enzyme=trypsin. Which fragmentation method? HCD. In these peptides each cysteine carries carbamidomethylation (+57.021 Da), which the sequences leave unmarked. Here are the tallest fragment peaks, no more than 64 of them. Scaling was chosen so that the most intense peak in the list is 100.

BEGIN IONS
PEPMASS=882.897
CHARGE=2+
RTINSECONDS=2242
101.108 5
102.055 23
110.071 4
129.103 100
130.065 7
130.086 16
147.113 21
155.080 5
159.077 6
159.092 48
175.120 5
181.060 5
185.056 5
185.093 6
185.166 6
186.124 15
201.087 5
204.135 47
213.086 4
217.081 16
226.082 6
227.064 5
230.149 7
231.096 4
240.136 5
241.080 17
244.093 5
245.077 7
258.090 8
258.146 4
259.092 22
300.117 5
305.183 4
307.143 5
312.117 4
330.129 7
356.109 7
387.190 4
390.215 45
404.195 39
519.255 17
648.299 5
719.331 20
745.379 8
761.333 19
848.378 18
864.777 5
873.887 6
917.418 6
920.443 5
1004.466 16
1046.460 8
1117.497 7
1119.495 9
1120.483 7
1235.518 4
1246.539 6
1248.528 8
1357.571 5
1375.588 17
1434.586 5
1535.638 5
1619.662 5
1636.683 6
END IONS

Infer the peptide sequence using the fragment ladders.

Precursor neutral mass is 1763.779 Da (m/z 882.897, charge state 2+).

From the C-terminus, the y series, with water plus one proton (19.018) as its origin:
y1 147.113: +128.095 = K
y2 204.135: +57.022 = G
y3 390.215: +186.080 = W
y4 519.255: +129.040 = E
y5 648.299: +129.044 = E
y6 719.331: +71.032 = A
y7 848.378: +129.047 = E
y(n) 1004.466: +156.088 = a gap, perhaps R, or G + V
y(n) 1119.495: +115.029 = tentatively D
y(n) 1248.528: +129.033 = E
y(n) 1434.586: +186.058 = a gap, perhaps A + D, or E + G
y(n) 1535.638: +101.052 = T
y(n) 1636.683: +101.045 = T
What is left from the last y ion to MH+: 128.10 = K

Start at 1.007 (a proton) and follow the b series from the N-terminus:
b2 230.149: +229.142 = a gap, perhaps K + T
b(n) 761.333: +531.184 = a gap of unknown composition
b(n) 917.418: +156.085 = a gap, perhaps R, or G + V
b(n) 1046.460: +129.042 = E
b(n) 1117.497: +71.037 = A
b(n) 1246.539: +129.042 = E
b(n) 1375.588: +129.049 = E
Gap between the last b ion and the whole peptide (MH+, less water): 371.19 = a gap of unknown composition

These steps get as far as KTT<gap 186.058>E<gap 115.029><gap 156.085>EAEEWGK, leaving the gaps open.

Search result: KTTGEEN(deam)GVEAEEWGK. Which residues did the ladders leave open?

186.058 Da is GE, whose residues add up to 186.064.
115.029 Da is N(deam), whose residues add up to 115.027.
156.085 Da is GV, whose residues add up to 156.090.
Whole peptide: calculated 1763.785 Da, measured 1763.779.

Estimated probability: 0.99
Explained peaks: 129.103 = y_1-H2O | 159.092 = W immonium | 204.135 = y_2 | 390.215 = y_3 | 102.055 = E immonium | 259.092 = internal EE | 147.113 = y_1 | 719.331 = y_6 | 761.333 = b_7 | 848.378 = y_7 | 241.080 = internal EE-H2O | 519.255 = y_4 | 1375.588 = b_13 | 130.086 = y_1-NH3 | 1004.466 = y_9 | 217.081 = internal EN(deam)-CO | 186.124 = y_2-H2O | 1119.495 = y_10 | 1046.460 = b_10 | 1248.528 = y_11 | 230.149 = b_2 | 245.077 = internal EN(deam) | 330.129 = internal EAE | 1117.497 = b_11 | 159.077 = internal TG | 917.418 = b_9 | 1246.539 = b_12 | 1636.683 = y_15 | 873.887 = precursor-H2O++ | 1535.638 = y_14 | 101.108 = a_1 | 648.299 = y_5 | 1434.586 = y_13 | 227.064 = internal EN(deam)-H2O | 201.087 = internal EA | 1619.662 = y_15-NH3 | 1357.571 = b_13-H2O | 312.117 = internal EAE-H2O | 231.096 = internal EE-CO